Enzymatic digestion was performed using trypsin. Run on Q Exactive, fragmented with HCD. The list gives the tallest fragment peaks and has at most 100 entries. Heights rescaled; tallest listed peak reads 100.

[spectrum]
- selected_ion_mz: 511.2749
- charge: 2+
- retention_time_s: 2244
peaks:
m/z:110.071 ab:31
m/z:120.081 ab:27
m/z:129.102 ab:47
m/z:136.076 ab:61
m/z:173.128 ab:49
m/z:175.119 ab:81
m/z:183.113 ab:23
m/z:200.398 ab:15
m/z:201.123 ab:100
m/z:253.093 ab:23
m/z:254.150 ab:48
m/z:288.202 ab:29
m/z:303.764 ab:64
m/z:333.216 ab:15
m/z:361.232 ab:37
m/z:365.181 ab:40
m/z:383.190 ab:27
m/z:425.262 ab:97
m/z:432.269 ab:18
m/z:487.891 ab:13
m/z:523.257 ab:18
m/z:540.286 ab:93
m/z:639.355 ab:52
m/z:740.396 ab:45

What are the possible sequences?
[Gln->pyro-Glu]-QGITVDHLR
Estimated probability: 0.99

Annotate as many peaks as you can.
y1 175.12, y2 288.20, y3 425.26, y4 540.29, y5 639.36, y6 740.40, b4 383.19, y4-NH3 523.26, b4-H2O 365.18, a3 254.15, internal TV-CO 173.13, internal TV-H2O 183.11, internal TV 201.12, internal DH 253.09, imm(H) 110.07

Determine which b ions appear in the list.
b4.